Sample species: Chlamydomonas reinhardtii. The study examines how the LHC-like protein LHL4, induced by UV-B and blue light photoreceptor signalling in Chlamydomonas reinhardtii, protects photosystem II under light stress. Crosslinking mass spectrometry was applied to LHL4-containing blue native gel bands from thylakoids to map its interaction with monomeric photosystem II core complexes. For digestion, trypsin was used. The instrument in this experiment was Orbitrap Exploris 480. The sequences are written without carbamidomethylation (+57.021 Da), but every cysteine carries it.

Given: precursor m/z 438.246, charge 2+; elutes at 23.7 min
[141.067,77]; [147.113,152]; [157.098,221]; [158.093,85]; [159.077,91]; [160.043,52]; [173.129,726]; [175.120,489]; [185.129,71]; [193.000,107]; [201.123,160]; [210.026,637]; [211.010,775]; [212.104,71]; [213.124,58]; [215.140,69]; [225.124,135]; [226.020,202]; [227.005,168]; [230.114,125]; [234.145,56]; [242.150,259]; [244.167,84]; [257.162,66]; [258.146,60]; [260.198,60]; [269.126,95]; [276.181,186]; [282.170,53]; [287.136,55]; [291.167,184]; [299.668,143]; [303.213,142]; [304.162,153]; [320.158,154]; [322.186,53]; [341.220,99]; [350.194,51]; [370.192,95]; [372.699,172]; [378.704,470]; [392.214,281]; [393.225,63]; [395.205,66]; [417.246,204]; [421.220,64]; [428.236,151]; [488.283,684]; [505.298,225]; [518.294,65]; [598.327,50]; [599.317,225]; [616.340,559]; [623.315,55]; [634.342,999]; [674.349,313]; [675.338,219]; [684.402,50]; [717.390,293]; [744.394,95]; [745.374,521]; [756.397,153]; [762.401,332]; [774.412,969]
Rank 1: LQELTGSK (99%)
PTMs: none | Molecular formula: C37H66N10O14 | Calculated mass: 874.4760 Da | Organism: Chlamydomonas reinhardtii | Residues the ladder does not order: none
Ions assigned: 147.113 y1; 225.124 b2-NH3; 234.145 y2; 242.150 b2; 291.167 y3; 372.699 y7-H2O++; 392.214 y4; 505.298 y5; 634.342 y6; 744.394 y7-H2O; 745.374 y7-NH3; 762.401 y7
Looks chimeric with: VGTQALER (2+), giving 157.098 b2; 175.120 y1; 258.146 b3; 304.162 y2; 417.246 y3; 488.283 y4; 616.340 y5; 717.390 y6; 774.412 y7